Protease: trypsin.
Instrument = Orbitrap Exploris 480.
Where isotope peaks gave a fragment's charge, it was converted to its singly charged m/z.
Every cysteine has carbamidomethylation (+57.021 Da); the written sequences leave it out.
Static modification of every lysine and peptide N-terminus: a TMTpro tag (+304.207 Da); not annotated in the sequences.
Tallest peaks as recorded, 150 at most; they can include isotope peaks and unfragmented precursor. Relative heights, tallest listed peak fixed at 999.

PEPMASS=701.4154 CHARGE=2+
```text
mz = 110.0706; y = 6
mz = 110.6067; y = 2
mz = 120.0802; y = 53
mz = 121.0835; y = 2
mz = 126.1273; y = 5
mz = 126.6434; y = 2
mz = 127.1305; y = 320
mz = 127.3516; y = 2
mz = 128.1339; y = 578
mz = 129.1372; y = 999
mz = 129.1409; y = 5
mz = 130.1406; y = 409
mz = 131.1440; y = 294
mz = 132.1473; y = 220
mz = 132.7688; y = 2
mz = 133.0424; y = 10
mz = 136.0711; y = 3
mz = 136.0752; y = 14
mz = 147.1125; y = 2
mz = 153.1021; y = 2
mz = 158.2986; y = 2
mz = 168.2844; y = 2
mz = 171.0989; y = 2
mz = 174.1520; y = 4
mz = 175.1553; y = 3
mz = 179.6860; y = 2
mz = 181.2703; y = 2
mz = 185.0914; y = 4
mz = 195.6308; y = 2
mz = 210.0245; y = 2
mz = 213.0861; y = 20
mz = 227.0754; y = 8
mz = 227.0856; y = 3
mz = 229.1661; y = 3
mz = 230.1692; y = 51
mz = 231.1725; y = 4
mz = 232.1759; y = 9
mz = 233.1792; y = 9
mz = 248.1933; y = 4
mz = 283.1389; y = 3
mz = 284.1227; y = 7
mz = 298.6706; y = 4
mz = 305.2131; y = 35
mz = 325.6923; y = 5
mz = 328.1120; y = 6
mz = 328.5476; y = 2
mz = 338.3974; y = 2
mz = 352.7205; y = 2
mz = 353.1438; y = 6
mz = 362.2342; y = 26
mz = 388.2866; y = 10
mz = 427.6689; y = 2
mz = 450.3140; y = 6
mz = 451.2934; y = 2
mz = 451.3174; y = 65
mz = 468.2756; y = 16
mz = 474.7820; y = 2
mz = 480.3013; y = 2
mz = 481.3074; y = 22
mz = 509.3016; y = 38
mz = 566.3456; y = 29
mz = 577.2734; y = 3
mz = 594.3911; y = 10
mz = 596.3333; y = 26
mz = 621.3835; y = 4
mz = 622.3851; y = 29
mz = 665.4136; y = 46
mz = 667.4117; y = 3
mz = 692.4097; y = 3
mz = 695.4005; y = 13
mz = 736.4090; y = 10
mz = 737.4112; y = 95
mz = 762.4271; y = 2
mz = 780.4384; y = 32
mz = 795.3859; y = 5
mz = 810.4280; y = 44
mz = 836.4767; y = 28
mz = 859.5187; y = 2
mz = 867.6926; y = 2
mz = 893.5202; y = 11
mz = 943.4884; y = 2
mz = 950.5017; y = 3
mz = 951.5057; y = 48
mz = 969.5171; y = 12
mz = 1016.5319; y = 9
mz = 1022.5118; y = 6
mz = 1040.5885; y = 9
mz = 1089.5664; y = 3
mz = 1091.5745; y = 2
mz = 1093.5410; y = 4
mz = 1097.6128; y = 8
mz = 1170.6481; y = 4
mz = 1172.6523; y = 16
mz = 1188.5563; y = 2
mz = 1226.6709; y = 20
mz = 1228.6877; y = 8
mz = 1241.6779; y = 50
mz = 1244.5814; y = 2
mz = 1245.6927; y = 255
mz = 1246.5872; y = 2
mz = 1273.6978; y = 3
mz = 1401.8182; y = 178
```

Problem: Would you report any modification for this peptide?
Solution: No modification to report.

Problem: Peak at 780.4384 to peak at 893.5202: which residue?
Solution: Gap of 113.0818 observed, consistent with residue mass 113.0841 for leucine or isoleucine (L/I).

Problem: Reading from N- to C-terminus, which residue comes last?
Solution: The residue is lysine (K).

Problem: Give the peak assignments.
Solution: reporter ion 129.1372, reporter ion 128.1339, reporter ion 130.1406, reporter ion 127.1305, reporter ion 131.1440, reporter ion 132.1473, prec 1401.8182, b4 737.4112, y1 451.3174, immonium F 120.0802, b6 951.5057, y3 665.4136, b2 509.3016, cleaved tag 305.2131, y4 780.4384, b3 622.3851, y2 566.3456, b5 836.4767, b1 362.2342, a2 481.3074, y5 893.5202, a3 594.3911, y6 1040.5885, reporter ion 126.1273, reporter ion 129.1409, prec-H2O 2+ 692.4097, y4-H2O 762.4271, immonium F isotope 121.0835

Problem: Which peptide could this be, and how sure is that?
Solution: GFIDVDK (firm, 99%)